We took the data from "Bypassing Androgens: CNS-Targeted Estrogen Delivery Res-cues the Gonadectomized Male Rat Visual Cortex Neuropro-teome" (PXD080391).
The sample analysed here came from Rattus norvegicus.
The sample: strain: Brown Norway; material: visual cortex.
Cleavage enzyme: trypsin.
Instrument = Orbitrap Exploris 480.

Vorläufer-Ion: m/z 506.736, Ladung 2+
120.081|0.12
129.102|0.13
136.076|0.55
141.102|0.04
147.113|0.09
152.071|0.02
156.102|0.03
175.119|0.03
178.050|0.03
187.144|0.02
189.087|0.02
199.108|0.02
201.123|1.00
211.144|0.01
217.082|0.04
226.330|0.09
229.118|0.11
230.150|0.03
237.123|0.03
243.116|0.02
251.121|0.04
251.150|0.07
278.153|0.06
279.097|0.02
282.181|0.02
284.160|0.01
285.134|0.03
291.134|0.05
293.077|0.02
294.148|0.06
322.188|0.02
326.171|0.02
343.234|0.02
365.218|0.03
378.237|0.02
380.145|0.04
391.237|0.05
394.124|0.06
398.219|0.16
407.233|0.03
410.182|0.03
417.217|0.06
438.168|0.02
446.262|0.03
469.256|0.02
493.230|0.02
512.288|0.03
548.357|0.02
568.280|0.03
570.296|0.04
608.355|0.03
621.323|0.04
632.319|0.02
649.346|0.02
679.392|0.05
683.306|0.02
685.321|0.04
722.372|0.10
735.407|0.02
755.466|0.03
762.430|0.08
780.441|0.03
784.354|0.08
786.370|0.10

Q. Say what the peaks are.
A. y1 at 147.113, y2 at 294.148, y5 at 683.306, y6 at 784.354, b2 at 229.118, b4 at 493.230, y1-H2O at 129.102, y2-CH4SO at 230.150, a2 at 201.123, imm(Y) at 136.076

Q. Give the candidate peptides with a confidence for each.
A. DITYEPM[+15.9949]K
Probability: 0.98
Other possibilities: n/a